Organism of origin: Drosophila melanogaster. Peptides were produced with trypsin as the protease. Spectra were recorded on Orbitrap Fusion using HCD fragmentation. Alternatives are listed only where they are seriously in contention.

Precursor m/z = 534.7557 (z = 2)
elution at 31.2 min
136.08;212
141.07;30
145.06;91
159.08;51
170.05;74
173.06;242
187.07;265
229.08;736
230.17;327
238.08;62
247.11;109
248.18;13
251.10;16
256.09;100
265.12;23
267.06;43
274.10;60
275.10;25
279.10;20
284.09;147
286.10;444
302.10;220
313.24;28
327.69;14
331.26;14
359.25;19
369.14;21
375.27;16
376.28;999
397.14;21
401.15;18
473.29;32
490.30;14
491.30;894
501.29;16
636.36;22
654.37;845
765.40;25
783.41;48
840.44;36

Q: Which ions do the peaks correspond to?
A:
  136.08 Imm-Y
  145.06 DG-CO internal
  159.08 GE-CO internal
  173.06 DG internal
  187.07 GE internal
  229.08 b2+
  230.17 whole tag
  251.10 YD-CO internal
  279.10 YD internal
  284.09 DGE-H2O internal
  286.10 b3+
  302.10 DGE internal
  359.25 y1-NH3+
  376.28 y1+
  397.14 b4-H2O+
  473.29 y2-H2O+
  491.30 y2+
  636.36 y3-H2O+
  654.37 y3+
  765.40 y4-H2O+
  783.41 y4+
  840.44 y5+

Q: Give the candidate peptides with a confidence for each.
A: (+42.01)-ADGEYDK(+229.16) (prob. 99%)

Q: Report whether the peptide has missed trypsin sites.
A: Missed sites: 0.

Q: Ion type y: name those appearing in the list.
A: y1, y2, y3, y4 and y5.

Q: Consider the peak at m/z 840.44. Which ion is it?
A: The signal at m/z 840.44 corresponds to y5+, namely the last 5 residues (GEYDK), charge 1+.

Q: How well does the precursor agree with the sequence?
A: -0.5 ppm, based on a calculated m/z of 534.7560.